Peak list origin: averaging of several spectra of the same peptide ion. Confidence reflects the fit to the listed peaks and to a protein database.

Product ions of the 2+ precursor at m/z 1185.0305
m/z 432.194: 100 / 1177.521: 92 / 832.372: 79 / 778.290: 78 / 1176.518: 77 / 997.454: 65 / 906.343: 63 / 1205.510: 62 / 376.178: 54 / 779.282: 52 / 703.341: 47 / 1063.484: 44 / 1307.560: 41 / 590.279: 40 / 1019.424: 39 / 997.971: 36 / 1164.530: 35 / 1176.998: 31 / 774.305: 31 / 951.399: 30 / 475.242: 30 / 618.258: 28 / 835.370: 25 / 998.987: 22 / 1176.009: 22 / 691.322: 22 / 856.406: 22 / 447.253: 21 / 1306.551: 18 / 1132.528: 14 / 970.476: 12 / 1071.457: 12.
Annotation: 376.178: b3+, 432.194: y3+, 447.253: a4+, 475.242: b4+, 590.279: b5+, 618.258: y5+, 691.322: b6+, 778.290: y6+, 779.282: y6+ 13C, 835.370: b8+, 906.343: y7+, 1019.424: y8+, 1063.484: b10+, 1164.530: b11+, 1176.009: precursor-H2O++, 1176.518: precursor-NH3++, 1205.510: y9+, 1306.551: y10+
Candidates: {"FLDVDTGSDLTWLQC[Carbamidomethyl]DAPC[Carbamidomethyl]R": "99%"}
Modified residues: carbamidomethylation on C15 and carbamidomethylation on C19
Monoisotopic mass: 2368.0464 Da
Order not fixed by the main ion series: F1-D3, G7-S8, D9-L10, D16-A17, P18-R20

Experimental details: Material from Zea mays was analysed. Acquired with CID fragmentation.